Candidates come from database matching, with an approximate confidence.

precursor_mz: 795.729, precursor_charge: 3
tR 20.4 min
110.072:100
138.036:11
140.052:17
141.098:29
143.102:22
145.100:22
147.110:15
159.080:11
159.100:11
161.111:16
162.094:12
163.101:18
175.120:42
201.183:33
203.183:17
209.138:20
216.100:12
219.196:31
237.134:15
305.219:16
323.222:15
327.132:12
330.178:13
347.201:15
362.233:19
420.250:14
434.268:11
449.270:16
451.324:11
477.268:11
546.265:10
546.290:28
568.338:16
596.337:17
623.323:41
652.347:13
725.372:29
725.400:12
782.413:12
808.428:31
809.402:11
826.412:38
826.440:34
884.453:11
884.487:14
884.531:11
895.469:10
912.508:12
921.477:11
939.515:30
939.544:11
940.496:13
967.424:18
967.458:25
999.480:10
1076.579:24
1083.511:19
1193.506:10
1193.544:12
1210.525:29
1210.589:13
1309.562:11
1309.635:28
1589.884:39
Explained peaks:
- 110.072: immonium H
- 175.120: y1
- 237.134: int HV
- 330.178: y3-17
- 347.201: y3
- 362.233: b1
- 449.270: b2
- 568.338: a3
- 596.337: b3
- 623.323: y5
- 652.347: b9^2+
- 725.372: b4
- 808.428: b5-18
- 826.412: b5
- 939.515: b6
- 967.458: y9
- 1076.579: b7
- 1193.506: y11-17
- 1210.525: y11
Matches: {"[iTRAQ8plex]-GSFETIHVQDATGN[Deamidated]EFATR": 0.98}
Mods: an iTRAQ 8-plex tag on the N-terminus and deamidation on N14
Calculated mass: 2384.1551 Da
Backbone bonds with an ion: 13 of 18
Measured neutral mass: 2384.165 Da

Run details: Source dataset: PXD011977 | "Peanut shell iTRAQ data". Derived from Arachis hypogaea. Experimental condition: run type: fraction series; material: shell; extract: high-pH reversed-phase peptide fraction; itraq channels: mixed treatment conditions. Proteins were digested with trypsin. Spectrometer: TripleTOF 5600.